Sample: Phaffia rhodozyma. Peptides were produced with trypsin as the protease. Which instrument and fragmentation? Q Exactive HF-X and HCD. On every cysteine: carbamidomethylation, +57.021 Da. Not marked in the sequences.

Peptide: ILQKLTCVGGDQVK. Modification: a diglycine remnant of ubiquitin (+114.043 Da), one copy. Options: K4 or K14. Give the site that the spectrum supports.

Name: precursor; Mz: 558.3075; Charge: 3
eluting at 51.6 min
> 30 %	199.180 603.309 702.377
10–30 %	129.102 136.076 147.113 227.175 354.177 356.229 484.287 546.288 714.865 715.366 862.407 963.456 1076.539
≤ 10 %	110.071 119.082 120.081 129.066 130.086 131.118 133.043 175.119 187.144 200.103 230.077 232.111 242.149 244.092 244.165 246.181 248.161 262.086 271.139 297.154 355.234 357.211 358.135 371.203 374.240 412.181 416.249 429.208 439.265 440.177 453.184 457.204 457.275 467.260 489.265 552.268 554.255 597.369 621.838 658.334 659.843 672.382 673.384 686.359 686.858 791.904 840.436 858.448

K4 carries the modification: ILQK(gg)LTCVGGDQVK. Modification at K4 explains y7 at 702.377, y8 at 862.407 and y9 at 963.456; modification at K14 does not.

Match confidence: 99%
Ions assigned:
  129.102 y1-18
  130.086 y1-17
  133.043 Imm-C(cam)
  147.113 y1
  199.180 a2
  227.175 b2
  230.077 internal GGD
  242.149 internal LQ
  244.092 internal DQ
  246.181 y2
  262.086 internal TC
  355.234 b3
  356.229 y3-18
  357.211 y3-17
  358.135 internal GGDQ
  371.203 internal QK(gg)
  374.240 y3
  439.265 internal K(gg)LT-18
  457.275 internal K(gg)LT
  484.287 internal LQK(gg)
  489.265 y4
  546.288 y5
  597.369 b4
  603.309 y6
  659.843 y11^2+
  702.377 y7
  714.865 y12-18^2+
  715.366 y12-18^2+ isotope
  862.407 y8
  963.456 y9
  1076.539 y10